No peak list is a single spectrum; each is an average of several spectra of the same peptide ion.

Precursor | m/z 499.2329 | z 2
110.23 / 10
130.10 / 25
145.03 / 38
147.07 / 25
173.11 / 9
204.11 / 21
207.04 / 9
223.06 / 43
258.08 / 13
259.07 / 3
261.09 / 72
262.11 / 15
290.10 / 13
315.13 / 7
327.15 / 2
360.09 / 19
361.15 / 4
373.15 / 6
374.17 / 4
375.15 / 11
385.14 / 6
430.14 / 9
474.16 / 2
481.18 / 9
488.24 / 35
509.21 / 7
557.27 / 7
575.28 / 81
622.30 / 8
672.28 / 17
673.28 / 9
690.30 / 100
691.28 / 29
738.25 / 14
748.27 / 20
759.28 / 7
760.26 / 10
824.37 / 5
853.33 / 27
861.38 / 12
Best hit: GSYDSAGVGGK (99%)
Molecular formula: C41H64N12O17
Monoisotopic mass: 996.4512 Da
Backbone bonds with an ion: 8 of 10
Residues the ladder does not order: G1-S2, A6-G7
Fragment annotation: {"690.30": "y8+", "575.28": "y7+", "261.09": "y3+", "145.03": "b2+", "488.24": "y6+", "691.28": "y8+ isotope", "853.33": "y9+", "147.07": "y1+", "130.10": "y1-NH3+", "204.11": "y2+", "360.09": "y4+", "672.28": "y8-H2O+", "290.10": "b3-H2O+", "557.27": "y7-H2O+", "361.15": "y4+ isotope"}

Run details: Organism: Zea mays. The fragments were produced by HCD. Low-resolution MS/MS; allow 0.5 m/z on fragment masses.